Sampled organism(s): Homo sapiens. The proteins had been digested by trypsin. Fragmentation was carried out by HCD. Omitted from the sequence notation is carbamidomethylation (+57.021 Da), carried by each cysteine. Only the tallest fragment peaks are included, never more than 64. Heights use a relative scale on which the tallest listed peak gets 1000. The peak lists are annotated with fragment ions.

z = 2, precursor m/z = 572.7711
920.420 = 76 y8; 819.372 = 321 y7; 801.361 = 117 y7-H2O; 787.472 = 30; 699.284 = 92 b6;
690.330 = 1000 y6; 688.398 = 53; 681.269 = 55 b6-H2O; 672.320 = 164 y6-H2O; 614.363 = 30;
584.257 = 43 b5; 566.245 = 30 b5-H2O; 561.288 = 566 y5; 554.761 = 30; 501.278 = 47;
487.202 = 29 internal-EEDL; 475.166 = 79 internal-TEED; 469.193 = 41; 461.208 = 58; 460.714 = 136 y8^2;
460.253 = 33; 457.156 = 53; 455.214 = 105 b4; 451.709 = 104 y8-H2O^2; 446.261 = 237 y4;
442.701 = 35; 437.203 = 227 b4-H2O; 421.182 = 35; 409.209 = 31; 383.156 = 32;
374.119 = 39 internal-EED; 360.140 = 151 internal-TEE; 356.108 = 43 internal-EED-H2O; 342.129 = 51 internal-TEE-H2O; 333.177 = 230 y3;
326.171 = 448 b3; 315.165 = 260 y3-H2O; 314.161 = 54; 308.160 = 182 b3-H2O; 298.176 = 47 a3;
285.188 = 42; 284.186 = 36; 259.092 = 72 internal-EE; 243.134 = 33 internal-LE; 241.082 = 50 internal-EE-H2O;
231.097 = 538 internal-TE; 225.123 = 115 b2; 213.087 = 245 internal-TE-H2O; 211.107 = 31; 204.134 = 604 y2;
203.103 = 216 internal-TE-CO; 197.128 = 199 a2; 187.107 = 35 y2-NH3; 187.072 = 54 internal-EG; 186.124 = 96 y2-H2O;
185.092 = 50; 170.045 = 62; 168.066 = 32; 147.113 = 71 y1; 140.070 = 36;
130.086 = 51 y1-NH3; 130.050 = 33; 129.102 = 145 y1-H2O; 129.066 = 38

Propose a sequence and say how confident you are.
[Gln->pyro-Glu]-QITEEDLEGK
Chance of being right: 99%